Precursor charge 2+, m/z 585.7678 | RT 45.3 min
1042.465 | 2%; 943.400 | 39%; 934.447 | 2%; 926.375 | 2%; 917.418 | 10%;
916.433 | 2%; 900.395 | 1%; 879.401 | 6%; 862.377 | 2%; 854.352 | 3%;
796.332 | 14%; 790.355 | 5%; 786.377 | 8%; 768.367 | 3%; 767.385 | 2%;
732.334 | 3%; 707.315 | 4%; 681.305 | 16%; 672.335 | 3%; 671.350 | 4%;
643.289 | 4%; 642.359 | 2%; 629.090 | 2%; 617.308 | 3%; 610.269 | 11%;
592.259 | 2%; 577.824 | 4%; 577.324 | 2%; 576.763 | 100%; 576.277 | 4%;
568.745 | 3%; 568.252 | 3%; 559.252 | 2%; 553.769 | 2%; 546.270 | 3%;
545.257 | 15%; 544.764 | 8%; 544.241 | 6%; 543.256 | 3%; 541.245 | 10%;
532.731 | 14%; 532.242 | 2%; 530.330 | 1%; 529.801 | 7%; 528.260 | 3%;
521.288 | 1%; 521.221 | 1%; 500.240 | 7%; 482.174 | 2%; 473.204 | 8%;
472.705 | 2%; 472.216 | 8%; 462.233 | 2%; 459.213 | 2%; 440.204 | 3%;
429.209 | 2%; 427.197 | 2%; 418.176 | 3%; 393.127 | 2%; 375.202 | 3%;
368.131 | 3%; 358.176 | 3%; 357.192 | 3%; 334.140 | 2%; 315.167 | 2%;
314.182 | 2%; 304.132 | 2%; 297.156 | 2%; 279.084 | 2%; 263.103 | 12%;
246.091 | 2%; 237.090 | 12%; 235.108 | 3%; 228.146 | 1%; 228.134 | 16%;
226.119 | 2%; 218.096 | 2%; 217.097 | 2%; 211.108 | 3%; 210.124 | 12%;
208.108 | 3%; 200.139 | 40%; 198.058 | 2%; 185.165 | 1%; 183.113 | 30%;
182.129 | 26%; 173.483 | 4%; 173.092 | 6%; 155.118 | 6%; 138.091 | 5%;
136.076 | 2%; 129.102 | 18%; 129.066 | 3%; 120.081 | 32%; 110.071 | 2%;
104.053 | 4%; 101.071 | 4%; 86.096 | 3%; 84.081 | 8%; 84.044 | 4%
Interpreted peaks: 576.763 (precursor-H2O^2), 200.139 (a_2), 943.400 (y_8), 120.081 (imm. F), 228.134 (b_2), 681.305 (y_6), 532.731 (b_9-NH3^2), 796.332 (y_7), 263.103 (internal-FD), 237.090 (y_2), 210.124 (b_2-H2O), 610.269 (y_5), 917.418 (b_8-NH3), 541.245 (b_9^2), 473.204 (b_4-NH3), 472.216 (b_4-H2O), 84.081 (imm. K-NH3), 786.377 (b_7-NH3), 173.092 (y_2-CH4SO), 879.401 (y_8-CH4SO), 544.241 (b_5-NH3), 84.044 (imm. Q-NH3), 101.071 (a_1), 104.053 (imm. M), 671.350 (b_6-H2O), 357.192 (b_3-H2O), 546.270 (y_5-CH4SO), 358.176 (b_3-NH3), 211.108 (b_2-NH3), 368.131 (y_3), 617.308 (y_6-CH4SO), 235.108 (internal-FD-CO), 732.334 (y_7-CH4SO), 375.202 (b_3), 543.256 (b_5-H2O), 418.176 (y_4-CH4SO), 672.335 (b_6-NH3), 334.140 (internal-FDA), 553.769 (precursor-CH4SO^2), 459.213 (b_8-NH3^2), 1042.465 (y_9), 532.242 (b_9-H2O^2), 916.433 (b_8-H2O), 482.174 (y_4), 934.447 (b_8), 304.132 (y_3-CH4SO), 926.375 (y_8-NH3), 429.209 (internal-DAKN), 393.127 (internal-NMM(ox)), 279.084 (internal-MM(ox)), 314.182 (internal-AKN), 218.096 (internal-NM-CO), 246.091 (internal-NM), 315.167 (internal-DAK), 462.233 (internal-FDAK), 521.221 (internal-KNMM(ox))
Top hit: QVFDAKNMM(ox)A, 0.99
PTMs: oxidation on M9; Chemical formula: C49H79N13O16S2; Monoisotopic mass: 1169.5209 Da; Share of listed intensity explained: 70%; Bond coverage: 9 of 9; Species: Homo sapiens; Precursor neutral mass: 1169.521 Da; Residues the ladder does not order: none

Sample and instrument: The sample is from Homo sapiens. Was there a digestion step? No, the peptides were measured without protease treatment. The peptide ions were fragmented by HCD; the mass spectrometer was Orbitrap Fusion.